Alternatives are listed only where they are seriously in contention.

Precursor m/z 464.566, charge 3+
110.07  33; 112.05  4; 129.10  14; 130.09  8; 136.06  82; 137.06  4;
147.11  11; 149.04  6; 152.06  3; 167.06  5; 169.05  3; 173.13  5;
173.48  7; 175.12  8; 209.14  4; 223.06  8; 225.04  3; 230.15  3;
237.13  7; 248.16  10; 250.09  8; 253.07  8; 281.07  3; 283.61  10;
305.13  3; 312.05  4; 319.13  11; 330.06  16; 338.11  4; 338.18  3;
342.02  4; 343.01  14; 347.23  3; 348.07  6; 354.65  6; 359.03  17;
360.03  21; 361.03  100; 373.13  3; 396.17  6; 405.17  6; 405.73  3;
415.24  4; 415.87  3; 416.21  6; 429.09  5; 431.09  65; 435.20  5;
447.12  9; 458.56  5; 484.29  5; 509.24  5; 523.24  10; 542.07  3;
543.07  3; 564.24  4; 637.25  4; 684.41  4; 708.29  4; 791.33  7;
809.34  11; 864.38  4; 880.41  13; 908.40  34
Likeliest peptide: C(+39.99)HERAATVHVTK (moderate, 75%)
Peak identities:
* 110.07 = imm(H)
* 129.10 = y1-H2O
* 130.09 = y1-NH3
* 147.11 = y1
* 230.15 = y2-H2O
* 248.16 = y2
* 253.07 = a2
* 281.07 = b2
* 283.61 = b4^2
* 319.13 = b5^2
* 338.18 = int. TVH
* 347.23 = y3
* 354.65 = b6^2
* 396.17 = b7-H2O^2
* 405.17 = b7^2
* 458.56 = p-H2O^3
* 484.29 = y4
* 523.24 = b9^2
* 637.25 = b5
* 684.41 = y6
* 708.29 = b6
* 791.33 = b7-H2O
* 809.34 = b7
* 880.41 = a8
* 908.40 = b8

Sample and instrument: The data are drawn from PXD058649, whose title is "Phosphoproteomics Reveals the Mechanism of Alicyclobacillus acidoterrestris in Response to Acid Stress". Derived from Alicyclobacillus acidoterrestris. Conditions of this sample: material: cells; medium: AAM medium. Digestion was done with trypsin. The spectra come from Q Exactive HF, and fragmentation was by HCD.